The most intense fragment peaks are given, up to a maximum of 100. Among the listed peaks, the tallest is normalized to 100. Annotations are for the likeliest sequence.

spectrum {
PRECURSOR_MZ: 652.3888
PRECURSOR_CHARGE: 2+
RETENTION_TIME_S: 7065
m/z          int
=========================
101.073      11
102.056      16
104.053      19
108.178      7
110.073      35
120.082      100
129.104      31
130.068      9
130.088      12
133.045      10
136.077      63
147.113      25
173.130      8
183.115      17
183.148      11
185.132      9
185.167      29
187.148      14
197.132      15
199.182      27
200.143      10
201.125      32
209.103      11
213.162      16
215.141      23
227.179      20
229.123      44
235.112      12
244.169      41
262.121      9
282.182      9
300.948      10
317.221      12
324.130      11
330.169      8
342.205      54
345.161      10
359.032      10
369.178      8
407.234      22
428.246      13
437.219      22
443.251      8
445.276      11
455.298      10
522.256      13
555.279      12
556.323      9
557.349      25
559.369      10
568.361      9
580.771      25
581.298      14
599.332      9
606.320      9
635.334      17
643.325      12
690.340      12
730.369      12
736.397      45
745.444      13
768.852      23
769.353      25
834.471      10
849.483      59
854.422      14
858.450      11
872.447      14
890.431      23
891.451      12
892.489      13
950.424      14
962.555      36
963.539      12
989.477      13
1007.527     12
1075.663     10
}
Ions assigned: 147.113 = y1 +K | 244.169 = y2 +P | 407.234 = y3 +Y | 522.256 = y4 +D | 635.334 = y5 +L | 736.397 = y6 +T | 849.483 = y7 +L | 962.555 = y8 +L | 1075.663 = y9 +I | 229.123 = b2 +LD | 342.205 = b3 +I | 455.298 = b4 +L | 568.361 = b5 +L | 129.104 = y1-H2O | 130.088 = y1-NH3 | 201.125 = a2 | 330.169 = internal-TLD | 443.251 = internal-LTLD | 136.077 = immonium Y
Assignment: LDILLTLDYPK
How sure: almost certain, 99%
Mass error: +15.0 ppm
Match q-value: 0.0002
Observed mass: 1302.763 Da
Order not shown by the fragments: L1-D2

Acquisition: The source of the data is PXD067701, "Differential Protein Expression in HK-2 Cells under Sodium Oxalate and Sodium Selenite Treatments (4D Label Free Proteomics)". The sample derives from Homo sapiens. The sample: strain: HK-2; material: cells. Digestion of the proteins employed trypsin. Tandem mass spectra were obtained on Q Exactive by means of HCD fragmentation.